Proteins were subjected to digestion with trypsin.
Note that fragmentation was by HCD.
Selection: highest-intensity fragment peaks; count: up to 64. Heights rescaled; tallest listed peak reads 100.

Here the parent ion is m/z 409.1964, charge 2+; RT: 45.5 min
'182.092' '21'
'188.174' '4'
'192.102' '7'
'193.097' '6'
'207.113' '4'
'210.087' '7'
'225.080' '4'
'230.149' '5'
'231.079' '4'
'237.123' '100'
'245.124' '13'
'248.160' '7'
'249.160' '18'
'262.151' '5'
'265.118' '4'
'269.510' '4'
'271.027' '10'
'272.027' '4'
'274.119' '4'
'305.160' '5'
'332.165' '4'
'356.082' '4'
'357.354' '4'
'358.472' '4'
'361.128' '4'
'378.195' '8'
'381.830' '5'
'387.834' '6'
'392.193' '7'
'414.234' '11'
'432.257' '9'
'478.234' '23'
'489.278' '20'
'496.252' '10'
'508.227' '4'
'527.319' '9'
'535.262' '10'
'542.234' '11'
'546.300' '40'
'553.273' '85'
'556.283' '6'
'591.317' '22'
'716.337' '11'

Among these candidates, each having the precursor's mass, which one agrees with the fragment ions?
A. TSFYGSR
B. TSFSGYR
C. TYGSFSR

Choice C, TYGSFSR. For the b and y ions, the match counts are 2 for A, 1 for B and 5 for C.

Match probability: 0.98
Interpreted peaks:
- y2 +SR, 262.151
- y4 +SF, 496.252
- y5 +G, 553.273
- y6 +Y, 716.337
- b2 +TY, 265.118
- y2-17, 245.124
- y3-17, 392.193
- y5-18, 535.262
- a2, 237.123